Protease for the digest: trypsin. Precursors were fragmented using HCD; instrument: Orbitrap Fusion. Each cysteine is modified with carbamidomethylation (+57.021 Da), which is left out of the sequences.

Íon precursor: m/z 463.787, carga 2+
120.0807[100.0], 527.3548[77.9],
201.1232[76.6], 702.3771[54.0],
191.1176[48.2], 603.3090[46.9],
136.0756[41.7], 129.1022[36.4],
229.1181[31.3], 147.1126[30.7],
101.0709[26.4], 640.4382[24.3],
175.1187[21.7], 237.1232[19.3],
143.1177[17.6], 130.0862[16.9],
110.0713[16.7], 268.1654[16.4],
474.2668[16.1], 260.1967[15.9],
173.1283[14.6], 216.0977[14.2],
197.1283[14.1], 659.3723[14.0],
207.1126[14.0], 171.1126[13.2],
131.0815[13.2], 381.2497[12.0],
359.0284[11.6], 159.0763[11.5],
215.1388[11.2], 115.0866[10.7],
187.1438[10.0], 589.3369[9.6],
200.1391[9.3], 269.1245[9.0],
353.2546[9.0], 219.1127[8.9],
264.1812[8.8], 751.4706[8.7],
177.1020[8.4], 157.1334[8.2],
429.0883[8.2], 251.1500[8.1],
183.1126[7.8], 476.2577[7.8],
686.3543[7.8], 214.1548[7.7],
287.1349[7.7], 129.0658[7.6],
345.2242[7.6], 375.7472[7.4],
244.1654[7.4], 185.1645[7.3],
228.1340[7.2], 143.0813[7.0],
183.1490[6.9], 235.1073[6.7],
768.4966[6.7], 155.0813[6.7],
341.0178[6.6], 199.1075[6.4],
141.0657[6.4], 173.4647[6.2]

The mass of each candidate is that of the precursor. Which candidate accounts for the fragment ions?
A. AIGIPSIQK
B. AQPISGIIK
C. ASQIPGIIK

Answer: C (ASQIPGIIK). Matched b and y ions by option: 1 for A, 2 for B and 8 for C.

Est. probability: 99%
Fragment matches: 147.1126 = y1 | 260.1967 = y2 | 527.3548 = y5 | 264.1812 = y5^2 | 640.4382 = y6 | 768.4966 = y7 | 159.0763 = b2 | 287.1349 = b3 | 129.1022 = y1-H2O | 130.0862 = y1-NH3 | 751.4706 = y7-NH3 | 141.0657 = b2-H2O | 269.1245 = b3-H2O | 131.0815 = a2 | 268.1654 = internal IPG | 381.2497 = internal IPGI | 101.0709 = imm Q